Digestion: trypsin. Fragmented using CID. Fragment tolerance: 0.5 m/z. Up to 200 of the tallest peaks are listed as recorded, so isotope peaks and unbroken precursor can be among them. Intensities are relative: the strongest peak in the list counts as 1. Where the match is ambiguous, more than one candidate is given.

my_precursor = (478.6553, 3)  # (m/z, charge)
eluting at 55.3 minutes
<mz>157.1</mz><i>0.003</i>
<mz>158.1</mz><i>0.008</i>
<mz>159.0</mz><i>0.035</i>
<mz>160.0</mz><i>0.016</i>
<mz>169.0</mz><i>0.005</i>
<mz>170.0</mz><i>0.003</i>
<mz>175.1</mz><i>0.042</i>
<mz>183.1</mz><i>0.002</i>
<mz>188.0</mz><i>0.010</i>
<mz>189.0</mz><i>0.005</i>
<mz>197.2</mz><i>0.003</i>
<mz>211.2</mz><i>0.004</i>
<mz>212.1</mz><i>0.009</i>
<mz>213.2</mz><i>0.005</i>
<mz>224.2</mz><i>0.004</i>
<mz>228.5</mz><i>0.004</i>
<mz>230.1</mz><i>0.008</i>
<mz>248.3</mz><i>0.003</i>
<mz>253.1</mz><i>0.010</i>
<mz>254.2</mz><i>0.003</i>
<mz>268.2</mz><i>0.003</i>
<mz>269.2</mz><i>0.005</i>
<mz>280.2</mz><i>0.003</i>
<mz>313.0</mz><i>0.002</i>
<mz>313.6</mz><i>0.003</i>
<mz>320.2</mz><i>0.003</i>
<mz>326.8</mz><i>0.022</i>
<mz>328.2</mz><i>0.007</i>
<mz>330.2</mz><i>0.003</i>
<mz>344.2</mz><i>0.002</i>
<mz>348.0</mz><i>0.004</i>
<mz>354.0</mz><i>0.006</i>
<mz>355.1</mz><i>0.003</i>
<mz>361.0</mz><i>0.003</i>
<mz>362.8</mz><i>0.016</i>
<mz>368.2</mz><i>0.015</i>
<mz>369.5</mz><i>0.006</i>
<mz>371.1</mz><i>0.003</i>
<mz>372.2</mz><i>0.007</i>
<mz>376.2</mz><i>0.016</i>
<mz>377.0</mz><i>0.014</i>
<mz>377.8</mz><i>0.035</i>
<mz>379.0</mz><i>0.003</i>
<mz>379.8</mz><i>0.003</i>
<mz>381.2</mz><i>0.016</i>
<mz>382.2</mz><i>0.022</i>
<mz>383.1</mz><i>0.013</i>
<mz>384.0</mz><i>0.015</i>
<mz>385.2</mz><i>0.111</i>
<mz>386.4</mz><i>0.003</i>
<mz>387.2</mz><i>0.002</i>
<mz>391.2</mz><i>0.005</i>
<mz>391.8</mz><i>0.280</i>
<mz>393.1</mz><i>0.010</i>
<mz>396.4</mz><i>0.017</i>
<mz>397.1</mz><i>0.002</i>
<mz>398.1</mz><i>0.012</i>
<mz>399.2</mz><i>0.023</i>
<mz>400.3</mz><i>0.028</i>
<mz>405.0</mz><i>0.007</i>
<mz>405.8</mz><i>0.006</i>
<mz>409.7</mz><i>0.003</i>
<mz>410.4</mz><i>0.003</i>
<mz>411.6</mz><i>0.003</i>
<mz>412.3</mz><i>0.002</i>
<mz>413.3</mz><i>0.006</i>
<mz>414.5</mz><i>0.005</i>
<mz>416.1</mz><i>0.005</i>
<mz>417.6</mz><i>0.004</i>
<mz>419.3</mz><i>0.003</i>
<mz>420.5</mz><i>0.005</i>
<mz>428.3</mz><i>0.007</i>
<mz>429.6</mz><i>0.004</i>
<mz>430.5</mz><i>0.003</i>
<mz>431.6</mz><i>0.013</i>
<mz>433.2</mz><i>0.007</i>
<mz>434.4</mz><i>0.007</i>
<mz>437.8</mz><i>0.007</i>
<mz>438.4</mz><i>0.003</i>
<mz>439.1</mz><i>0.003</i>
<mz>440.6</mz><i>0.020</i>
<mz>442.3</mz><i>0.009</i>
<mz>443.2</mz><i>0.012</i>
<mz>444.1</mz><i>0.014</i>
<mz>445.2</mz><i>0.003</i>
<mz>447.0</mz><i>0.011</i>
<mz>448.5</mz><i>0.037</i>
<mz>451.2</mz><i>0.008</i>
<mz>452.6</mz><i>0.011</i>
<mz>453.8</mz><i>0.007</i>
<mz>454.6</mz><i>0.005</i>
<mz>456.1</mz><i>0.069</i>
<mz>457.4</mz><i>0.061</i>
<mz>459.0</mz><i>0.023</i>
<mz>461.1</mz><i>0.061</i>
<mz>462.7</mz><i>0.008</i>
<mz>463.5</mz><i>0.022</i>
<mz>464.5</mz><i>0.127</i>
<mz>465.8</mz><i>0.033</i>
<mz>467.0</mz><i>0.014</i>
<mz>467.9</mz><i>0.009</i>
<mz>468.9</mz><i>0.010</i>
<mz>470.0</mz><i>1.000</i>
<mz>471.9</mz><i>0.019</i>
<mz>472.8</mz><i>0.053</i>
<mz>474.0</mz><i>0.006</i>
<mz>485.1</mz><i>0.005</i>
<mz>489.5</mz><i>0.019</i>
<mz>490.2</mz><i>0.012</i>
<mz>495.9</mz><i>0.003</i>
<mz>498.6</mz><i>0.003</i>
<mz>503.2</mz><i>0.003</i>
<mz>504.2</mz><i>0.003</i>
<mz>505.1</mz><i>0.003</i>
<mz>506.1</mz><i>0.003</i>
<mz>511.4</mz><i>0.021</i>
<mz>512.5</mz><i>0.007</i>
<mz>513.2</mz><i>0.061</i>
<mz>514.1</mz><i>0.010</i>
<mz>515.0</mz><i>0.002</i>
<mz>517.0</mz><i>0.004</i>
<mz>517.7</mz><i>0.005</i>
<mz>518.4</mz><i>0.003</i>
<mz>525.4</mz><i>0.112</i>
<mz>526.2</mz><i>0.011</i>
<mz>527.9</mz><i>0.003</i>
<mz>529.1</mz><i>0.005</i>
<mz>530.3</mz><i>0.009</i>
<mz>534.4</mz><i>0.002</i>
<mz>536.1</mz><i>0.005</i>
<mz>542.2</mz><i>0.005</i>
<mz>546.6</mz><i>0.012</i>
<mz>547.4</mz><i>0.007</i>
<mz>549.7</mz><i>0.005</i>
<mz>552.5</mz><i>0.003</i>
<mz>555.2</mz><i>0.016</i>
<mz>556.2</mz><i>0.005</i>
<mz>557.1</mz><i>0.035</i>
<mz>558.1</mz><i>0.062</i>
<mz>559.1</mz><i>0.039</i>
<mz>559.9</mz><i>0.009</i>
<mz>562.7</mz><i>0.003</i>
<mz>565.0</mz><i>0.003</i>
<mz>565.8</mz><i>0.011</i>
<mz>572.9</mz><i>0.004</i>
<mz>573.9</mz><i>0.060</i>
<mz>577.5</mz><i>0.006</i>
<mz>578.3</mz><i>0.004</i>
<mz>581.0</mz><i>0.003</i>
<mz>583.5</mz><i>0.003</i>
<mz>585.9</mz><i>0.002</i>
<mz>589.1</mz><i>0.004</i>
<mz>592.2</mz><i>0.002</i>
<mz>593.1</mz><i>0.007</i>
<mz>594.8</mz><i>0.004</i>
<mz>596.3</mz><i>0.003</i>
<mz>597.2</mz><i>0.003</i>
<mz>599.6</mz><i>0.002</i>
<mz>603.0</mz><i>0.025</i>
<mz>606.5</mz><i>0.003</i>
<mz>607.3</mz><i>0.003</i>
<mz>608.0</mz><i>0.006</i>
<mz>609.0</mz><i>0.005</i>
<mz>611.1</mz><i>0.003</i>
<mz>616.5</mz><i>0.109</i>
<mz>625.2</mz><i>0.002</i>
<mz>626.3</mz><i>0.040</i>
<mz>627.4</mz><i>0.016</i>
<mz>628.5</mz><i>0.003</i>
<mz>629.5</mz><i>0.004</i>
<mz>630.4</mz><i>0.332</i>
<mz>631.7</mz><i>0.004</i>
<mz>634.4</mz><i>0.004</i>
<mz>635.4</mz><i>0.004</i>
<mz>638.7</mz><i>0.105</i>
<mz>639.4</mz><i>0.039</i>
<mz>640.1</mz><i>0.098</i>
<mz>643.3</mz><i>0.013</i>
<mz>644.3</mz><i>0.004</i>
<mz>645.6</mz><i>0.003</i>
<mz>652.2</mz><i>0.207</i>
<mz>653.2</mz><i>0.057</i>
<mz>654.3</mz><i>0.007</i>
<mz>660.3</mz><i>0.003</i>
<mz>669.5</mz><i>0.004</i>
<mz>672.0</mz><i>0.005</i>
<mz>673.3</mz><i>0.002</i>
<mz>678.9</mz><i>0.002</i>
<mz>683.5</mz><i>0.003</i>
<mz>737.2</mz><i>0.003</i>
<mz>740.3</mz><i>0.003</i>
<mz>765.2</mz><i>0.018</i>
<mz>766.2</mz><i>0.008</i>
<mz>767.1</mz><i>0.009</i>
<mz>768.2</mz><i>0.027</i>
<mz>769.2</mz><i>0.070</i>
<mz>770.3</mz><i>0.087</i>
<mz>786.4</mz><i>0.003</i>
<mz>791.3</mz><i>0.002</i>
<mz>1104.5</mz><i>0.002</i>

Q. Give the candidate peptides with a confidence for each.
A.
1. (tmt)-GLLLRPVAPLR: almost certain, 99%

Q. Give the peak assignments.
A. 175.1 -> y1, 326.8 -> y6(2+), 382.2 -> b2-H2O, 385.2 -> y3, 391.8 -> b5(2+), 400.3 -> b2, 456.1 -> y4, 461.1 -> y8(2+), 472.8 -> precursor-H2O(3+), 513.2 -> b3, 514.1 -> b3 M+1, 525.4 -> b8(2+), 573.9 -> b9(2+), 626.3 -> b4, 627.4 -> b4 M+1, 630.4 -> b10(2+), 652.2 -> y6, 653.2 -> y6 M+1

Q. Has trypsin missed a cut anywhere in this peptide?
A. No, none.

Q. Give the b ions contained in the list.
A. b2, b3, b4, b5, b8, b9 and b10.